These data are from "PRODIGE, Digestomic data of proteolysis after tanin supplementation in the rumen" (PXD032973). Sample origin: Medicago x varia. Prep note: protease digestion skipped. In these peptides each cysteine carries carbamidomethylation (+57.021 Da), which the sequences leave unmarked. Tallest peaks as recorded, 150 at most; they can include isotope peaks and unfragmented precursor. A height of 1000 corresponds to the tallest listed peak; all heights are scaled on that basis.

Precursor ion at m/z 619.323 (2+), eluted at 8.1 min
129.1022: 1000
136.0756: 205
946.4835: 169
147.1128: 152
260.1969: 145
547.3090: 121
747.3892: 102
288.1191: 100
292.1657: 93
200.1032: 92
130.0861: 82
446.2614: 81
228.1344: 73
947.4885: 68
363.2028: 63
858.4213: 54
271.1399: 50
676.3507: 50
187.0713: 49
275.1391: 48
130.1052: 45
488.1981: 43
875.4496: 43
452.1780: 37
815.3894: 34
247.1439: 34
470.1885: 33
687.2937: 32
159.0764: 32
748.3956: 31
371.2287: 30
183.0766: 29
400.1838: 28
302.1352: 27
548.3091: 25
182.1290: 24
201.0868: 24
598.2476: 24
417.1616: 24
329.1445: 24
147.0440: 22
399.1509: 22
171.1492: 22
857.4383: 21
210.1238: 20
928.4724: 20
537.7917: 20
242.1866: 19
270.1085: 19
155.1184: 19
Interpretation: YKAQAETGEIK - high, 99%
PTMs: none; Elemental formula: C54H88N14O19; Theoretical neutral mass: 1236.6350 Da; Explained intensity: 88%; Backbone bonds with an ion: 9 of 10; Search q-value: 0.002; Observed mass: 1236.631 Da; Order not shown by the fragments: G8-E9
Marked peaks: [(147.1128, "y1"), (260.1969, "y2"), (446.2614, "y4"), (547.3090, "y5"), (676.3507, "y6"), (747.3892, "y7"), (875.4496, "y8"), (946.4835, "y9"), (537.7917, "y10^2"), (292.1657, "b2"), (363.2028, "b3"), (129.1022, "y1-18"), (130.0861, "y1-17"), (242.1866, "y2-18"), (371.2287, "y3-18"), (857.4383, "y8-18"), (858.4213, "y8-17"), (928.4724, "y9-18"), (275.1391, "b2-17"), (159.0764, "internal-TG"), (183.0766, "internal-AE-18"), (187.0713, "internal-GE"), (200.1032, "internal-AQ"), (201.0868, "internal-AE"), (270.1085, "internal-ETG-18"), (271.1399, "internal-AQA"), (288.1191, "internal-ETG"), (302.1352, "internal-AET"), (329.1445, "internal-QAE"), (400.1838, "internal-AQAE"), (417.1616, "internal-ETGE"), (136.0756, "Y immonium"), (130.1052, "y1-18 iso1"), (548.3091, "y5 iso1"), (748.3956, "y7 iso1"), (947.4885, "y9 iso1")]